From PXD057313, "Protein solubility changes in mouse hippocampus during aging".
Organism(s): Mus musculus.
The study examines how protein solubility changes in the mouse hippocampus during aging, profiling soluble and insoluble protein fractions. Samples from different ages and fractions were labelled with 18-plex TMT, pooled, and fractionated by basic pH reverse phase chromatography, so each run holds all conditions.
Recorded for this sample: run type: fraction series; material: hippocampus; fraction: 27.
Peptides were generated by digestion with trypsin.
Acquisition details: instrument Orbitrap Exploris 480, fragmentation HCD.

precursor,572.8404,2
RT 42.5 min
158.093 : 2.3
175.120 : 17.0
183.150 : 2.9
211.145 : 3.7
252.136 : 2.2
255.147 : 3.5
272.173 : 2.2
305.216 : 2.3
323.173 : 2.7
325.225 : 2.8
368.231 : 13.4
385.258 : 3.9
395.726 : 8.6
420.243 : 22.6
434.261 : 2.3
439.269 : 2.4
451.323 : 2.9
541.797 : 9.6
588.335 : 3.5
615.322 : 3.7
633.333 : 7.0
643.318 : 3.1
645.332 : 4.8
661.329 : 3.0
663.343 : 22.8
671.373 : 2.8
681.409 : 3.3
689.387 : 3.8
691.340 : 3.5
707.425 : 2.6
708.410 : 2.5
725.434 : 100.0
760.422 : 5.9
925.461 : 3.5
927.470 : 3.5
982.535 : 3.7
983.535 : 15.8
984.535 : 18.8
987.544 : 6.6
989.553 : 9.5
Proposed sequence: [TMTpro]-DPATAPLR (secure)
Mods: a TMTpro tag on the N-terminus
Elemental formula: C44[13C]7H86N12[15N]2O15
Theoretical neutral mass: 1143.6573 Da
Bond coverage: 5 of 7
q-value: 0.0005
Protein: Dual specificity tyrosine-phosphorylation-regulated kinase 1A (Dyrk1a, Q61214)
Residues: 87-94
Taxon: Mus musculus
Order not fixed by the main ion series: P2-A3, P6-L7
Fragment assignments: y1 +R = 175.120, y3 +PL = 385.258, y7 = 725.434, b1 +[TMTpro]-D = 420.243, b3 +PA = 588.335, b4 +T = 689.387, b5 +A = 760.422, y1-NH3 = 158.093, y3-NH3 = 368.231, y4-NH3 = 439.269, y7-H2O = 707.425, y7-NH3 = 708.410, b4-H2O = 671.373, int(PL-CO) = 183.150, int(PL) = 211.145, intact tag = 305.216